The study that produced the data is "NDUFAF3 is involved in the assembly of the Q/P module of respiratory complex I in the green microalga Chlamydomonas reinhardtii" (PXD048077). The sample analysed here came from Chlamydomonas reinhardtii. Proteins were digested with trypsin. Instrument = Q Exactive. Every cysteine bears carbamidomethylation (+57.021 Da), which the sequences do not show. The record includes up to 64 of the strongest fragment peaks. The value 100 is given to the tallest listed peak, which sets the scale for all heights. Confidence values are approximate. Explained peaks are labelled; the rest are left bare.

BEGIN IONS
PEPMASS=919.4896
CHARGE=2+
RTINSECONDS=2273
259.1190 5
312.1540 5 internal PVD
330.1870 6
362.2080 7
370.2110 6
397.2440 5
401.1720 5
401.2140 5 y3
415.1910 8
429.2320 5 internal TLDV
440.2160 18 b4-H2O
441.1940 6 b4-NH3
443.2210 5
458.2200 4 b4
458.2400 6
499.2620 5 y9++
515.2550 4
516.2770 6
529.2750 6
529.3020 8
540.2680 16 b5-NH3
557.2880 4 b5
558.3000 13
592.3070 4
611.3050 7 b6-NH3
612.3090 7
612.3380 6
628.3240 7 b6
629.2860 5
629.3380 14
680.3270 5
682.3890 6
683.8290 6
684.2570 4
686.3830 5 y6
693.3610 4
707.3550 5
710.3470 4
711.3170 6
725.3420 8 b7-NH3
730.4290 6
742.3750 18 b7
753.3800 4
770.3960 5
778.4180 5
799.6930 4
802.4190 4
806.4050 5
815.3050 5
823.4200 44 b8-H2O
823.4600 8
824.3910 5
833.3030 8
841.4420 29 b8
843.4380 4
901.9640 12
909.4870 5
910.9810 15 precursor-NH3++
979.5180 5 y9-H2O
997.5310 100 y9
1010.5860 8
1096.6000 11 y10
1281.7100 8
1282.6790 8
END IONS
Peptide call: QTLDVANVPVDSVVEPR (high)
Modifications: none
Theoretical neutral mass: 1836.9581 Da
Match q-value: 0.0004
Observed mass: 1836.965 Da